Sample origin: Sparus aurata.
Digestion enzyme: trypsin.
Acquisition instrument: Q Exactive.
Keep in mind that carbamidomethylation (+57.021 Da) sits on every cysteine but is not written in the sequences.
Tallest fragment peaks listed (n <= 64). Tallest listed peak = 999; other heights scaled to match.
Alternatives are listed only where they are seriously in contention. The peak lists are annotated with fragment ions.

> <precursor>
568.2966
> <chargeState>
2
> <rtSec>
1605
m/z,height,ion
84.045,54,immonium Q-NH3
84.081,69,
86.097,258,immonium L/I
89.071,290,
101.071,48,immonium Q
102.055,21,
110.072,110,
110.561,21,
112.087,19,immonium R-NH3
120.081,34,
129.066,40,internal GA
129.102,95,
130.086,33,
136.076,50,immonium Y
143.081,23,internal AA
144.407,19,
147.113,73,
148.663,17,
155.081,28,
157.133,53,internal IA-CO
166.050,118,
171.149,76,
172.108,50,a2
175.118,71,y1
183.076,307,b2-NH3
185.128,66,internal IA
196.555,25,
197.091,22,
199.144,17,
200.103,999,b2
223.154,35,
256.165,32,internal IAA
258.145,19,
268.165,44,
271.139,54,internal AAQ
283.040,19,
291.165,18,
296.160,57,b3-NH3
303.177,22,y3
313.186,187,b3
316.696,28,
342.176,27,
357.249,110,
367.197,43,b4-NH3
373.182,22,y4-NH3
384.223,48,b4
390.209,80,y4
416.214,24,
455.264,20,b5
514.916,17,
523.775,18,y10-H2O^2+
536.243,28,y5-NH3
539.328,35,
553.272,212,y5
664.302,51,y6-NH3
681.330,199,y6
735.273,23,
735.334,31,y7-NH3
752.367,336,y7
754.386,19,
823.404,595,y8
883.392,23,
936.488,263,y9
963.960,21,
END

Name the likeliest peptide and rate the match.
AQIAAQYSGAR
Chance of being right: 99%